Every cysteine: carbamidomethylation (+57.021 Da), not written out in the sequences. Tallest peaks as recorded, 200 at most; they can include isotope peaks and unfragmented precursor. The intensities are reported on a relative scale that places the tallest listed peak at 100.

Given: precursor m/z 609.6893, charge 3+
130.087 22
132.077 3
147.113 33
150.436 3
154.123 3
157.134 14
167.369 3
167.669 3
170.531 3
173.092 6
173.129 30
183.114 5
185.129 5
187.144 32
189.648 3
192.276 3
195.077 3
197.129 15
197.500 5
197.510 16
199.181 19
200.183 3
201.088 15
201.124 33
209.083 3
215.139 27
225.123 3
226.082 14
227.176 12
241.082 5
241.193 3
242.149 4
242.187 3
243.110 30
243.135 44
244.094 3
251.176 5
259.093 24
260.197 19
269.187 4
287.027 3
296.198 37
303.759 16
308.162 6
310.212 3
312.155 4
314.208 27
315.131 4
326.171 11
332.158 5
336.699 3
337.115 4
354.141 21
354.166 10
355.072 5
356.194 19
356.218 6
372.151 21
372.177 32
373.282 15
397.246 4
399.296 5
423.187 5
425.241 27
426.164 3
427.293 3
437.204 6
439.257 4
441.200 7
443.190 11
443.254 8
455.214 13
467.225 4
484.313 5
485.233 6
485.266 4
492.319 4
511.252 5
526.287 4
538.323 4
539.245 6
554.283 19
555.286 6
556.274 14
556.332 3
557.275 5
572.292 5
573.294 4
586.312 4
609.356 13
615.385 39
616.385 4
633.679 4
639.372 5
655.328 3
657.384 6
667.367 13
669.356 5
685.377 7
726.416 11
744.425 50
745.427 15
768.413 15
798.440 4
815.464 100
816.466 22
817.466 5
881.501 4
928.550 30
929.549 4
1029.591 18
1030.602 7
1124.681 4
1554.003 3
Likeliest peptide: LSLLEELTLAENQLLK
Match probability: 99%
Modifications: none; Matched intensity: 76%; Protein match: Mimecan (OGN, F6PVJ6); Organism: Equus caballus; Stretches of unproven order: L1-S2
Assignments: 130.087 (y1-17), 147.113 (y1), 157.134 (int. LA-28), 173.092 (int. AE-28), 173.129 (a2), 183.114 (b2-18), 185.129 (int. LA), 187.144 (y3(2+)), 197.129 (int. LT-18), 199.181 (int. LL-28), 200.183 (int. LL-28 iso1), 201.088 (int. AE), 201.124 (b2), 215.139 (int. LT), 225.123 (int. LE-18), 226.082 (int. EN-18), 227.176 (int. LL), 241.082 (int. EE-18), 242.149 (int. QL), 242.187 (y2-18), 243.110 (int. NQ), 243.135 (int. LE), 244.094 (int. EN), 251.176 (y4(2+)), 259.093 (int. EE), 260.197 (y2), 296.198 (b3-18), 314.208 (b3), 315.131 (int. AEN), 354.141 (int. ENQ-18), 354.166 (int. LEE-18), 356.194 (int. NQL), 356.218 (int. LLE), 372.151 (int. ENQ), 372.177 (int. LEE), 373.282 (y3), 399.296 (a4), 427.293 (b4), 443.190 (int. AENQ), 443.254 (int. SLLE), 484.313 (y4-17), 485.233 (int. ENQL), 538.323 (b5-18), 556.332 (b5), 615.385 (y5), 616.385 (y5 iso1), 657.384 (a6), 667.367 (b6-18), 685.377 (b6), 726.416 (y6-18), 744.425 (y6), 745.427 (y6 iso1), 798.440 (y7-17), 815.464 (y7), 816.466 (y7 iso1), 817.466 (y7 iso2), 881.501 (b8-18), 928.550 (y8), 929.549 (y8 iso1), 1029.591 (y9), 1030.602 (y9 iso1)

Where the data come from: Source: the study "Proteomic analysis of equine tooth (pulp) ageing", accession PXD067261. The analysed material came from Equus caballus. The sample: material: dental pulp of cheek tooth; extract: guanidine hydrochloride extract. Cleavage enzyme: trypsin. The spectra were recorded on Q Exactive HF.